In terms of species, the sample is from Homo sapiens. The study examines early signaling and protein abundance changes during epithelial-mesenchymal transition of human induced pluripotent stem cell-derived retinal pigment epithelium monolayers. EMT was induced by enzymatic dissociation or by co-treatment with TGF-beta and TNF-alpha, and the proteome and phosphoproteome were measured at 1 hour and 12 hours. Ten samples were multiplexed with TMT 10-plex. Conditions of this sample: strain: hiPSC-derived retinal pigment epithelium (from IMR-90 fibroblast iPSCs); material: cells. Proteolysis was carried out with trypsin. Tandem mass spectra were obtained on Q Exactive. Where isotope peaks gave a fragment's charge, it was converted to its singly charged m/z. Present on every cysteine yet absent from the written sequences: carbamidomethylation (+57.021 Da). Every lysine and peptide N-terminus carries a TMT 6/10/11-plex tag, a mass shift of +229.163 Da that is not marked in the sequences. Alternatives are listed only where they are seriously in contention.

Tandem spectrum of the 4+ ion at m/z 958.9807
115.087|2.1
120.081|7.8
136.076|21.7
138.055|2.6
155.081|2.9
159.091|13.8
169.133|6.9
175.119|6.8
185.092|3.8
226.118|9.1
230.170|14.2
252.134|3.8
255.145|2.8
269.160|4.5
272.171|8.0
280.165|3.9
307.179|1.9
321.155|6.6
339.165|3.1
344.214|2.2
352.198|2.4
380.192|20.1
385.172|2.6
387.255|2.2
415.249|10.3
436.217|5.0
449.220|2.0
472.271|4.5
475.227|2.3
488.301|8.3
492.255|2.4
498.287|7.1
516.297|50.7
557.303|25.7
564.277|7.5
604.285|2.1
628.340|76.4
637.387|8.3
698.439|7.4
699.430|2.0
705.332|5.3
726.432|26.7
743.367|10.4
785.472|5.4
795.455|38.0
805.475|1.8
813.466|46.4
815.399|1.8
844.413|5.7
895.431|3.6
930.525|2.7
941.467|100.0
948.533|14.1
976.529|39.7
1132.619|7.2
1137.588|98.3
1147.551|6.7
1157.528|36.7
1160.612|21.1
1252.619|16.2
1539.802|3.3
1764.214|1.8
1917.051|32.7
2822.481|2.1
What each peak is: 120.081 -> immonium F; 136.076 -> immonium Y; 155.081 -> internal PG; 159.091 -> immonium W; 175.119 -> y1; 185.092 -> internal PS; 226.118 -> internal PQ; 230.170 -> cleaved tag; 252.134 -> internal PGP; 255.145 -> y2-NH3; 272.171 -> y2; 339.165 -> internal PSPG; 344.214 -> b2; 380.192 -> internal PGPQ; 385.172 -> internal PTDA; 387.255 -> a3; 415.249 -> b3; 436.217 -> internal PSPGP; 488.301 -> a4; 498.287 -> b4-H2O; 516.297 -> b4; 557.303 -> y5; 564.277 -> internal PSPGPQ; 628.340 -> y6; 698.439 -> a6; 726.432 -> b6; 743.367 -> y7; 785.472 -> a7; 795.455 -> b7-H2O; 813.466 -> b7; 844.413 -> y8; 941.467 -> y9; 948.533 -> a8; 976.529 -> b8; 1132.619 -> a10; 1137.588 -> y11; 1147.551 -> y22++; 1160.612 -> b10; 1252.619 -> y12; 1539.802 -> b14
Leading candidate: GGATPLSYPSPGPQPPGPSWTATFDPVPTDAPTSPR
Conf.: 90%
Runners-up: -
Elemental formula: C171[13C]4H259N42[15N]O54; Calculated mass: 3831.8947 Da; Cleavages seen: 17 of 35; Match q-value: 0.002; Taxon: Homo sapiens; Observed mass: 3831.894 Da; Residues whose order the peaks leave open: G1-G2, P5-L6, P9-S10, P11-Q14, P15-F24, P26-V27, P32-S34